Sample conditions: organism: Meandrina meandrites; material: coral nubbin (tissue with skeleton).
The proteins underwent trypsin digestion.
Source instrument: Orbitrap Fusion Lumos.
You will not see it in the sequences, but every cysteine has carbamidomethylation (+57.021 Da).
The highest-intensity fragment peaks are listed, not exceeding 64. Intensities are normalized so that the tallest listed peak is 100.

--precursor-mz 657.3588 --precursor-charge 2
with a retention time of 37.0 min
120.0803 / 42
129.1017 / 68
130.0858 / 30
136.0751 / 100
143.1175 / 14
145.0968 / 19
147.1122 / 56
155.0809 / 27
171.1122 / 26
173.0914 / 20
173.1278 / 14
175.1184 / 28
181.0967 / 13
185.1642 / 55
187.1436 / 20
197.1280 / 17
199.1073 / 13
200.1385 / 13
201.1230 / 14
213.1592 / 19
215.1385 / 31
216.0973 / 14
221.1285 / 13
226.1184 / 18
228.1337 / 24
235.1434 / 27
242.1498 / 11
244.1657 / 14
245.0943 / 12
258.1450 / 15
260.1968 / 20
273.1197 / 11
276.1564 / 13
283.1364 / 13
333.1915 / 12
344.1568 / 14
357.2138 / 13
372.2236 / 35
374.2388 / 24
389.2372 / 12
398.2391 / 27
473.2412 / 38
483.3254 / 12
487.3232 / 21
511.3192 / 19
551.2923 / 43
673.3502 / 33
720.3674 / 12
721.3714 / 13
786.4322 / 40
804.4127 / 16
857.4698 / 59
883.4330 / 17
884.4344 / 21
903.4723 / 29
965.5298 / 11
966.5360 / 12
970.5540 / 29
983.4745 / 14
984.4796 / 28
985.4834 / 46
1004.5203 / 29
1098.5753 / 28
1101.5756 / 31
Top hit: AGSGALALSVDGPAK [99%]
PTMs: none | Chemical formula: C56H96N16O20 | Calculated mass: 1312.6987 Da | Share of listed intensity explained: 28% | Bond coverage: 8 of 14 | Specificity: one end was not made by the enzyme | Order taken from the database: A1-S3, S9-D11, G12-A14
Marked peaks: 147.1122: y1 | 372.2236: y4 | 673.3502: y7 | 786.4322: y8 | 857.4698: y9 | 970.5540: y10 | 216.0973: b3 | 273.1197: b4 | 344.1568: b5 | 129.1017: y1-H2O | 130.0858: y1-NH3 | 200.1385: y2-H2O | 201.1230: y2-NH3 | 226.1184: internal-GPA | 242.1498: internal-GAL